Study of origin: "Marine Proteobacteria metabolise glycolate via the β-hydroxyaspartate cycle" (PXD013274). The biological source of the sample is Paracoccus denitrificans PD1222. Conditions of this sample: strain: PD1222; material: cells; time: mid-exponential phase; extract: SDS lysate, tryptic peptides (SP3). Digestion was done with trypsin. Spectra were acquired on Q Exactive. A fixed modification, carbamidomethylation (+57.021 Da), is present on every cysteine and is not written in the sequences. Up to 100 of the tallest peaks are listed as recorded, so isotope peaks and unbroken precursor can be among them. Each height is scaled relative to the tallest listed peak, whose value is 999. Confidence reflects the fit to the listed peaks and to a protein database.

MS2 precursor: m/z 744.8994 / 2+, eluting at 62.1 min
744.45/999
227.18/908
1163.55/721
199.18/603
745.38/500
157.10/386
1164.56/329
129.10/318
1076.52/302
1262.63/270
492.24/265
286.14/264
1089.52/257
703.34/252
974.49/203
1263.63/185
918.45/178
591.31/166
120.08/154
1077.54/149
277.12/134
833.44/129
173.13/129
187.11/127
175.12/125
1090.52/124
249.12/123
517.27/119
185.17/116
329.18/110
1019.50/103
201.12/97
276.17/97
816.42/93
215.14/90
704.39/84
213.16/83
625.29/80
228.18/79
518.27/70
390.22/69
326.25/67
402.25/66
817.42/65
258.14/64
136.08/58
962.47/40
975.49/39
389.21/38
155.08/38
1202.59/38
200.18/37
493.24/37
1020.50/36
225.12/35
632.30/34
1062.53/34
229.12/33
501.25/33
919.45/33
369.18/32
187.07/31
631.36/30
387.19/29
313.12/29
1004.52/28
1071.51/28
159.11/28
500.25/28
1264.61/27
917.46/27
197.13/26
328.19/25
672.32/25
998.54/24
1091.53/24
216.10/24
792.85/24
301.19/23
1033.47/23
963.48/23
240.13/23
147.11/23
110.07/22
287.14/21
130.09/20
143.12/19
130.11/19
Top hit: LLVSGGEELVSETR
Assignment confidence: 99%
Formula: C63H109N17O24 | Precursor error: +0.7 ppm | Explained intensity: 47% | Cleavages seen: 11 of 13 | Protein match: Uroporphyrinogen decarboxylase (hemE, A1B852) | Taxon: Paracoccus denitrificans | Order taken from the database: S11-E12
What each peak is: y1 +R = 175.12 | y2 +T = 276.17 | y4 +SE = 492.24 | y5 +V = 591.31 | y6 +L = 704.39 | y7 +E = 833.44 | y8 +E = 962.47 | y9 +G = 1019.50 | y10 +G = 1076.52 | y11 +S = 1163.55 | y12 +V = 1262.63 | b2 +LL = 227.18 | b3 +V = 326.25 | y7-NH3 = 816.42 | y9-H2O(2+) = 501.25 | a2 = 199.18 | int. VS-CO = 159.11 | int. LV-CO = 185.17 | int. GE = 187.07 | int. VS = 187.11 | int. LV = 213.16 | a2 M+1 = 200.18 | b2 M+1 = 228.18 | y4 M+1 = 493.24 | y7-NH3 M+1 = 817.42 | y8 M+1 = 963.48 | y9 M+1 = 1020.50 | y11 M+1 = 1164.56 | y12 M+1 = 1263.63
Looks chimeric with: GVEIDGTIADDINR, 2+, precursor 744.37. Ions: b2 = 157.10 | b3 = 286.14 | y3 = 402.25 | y4 = 517.27 | y5 = 632.30 | b7 = 672.32 | y6 = 703.34 | y9 = 974.49 | y10 = 1089.52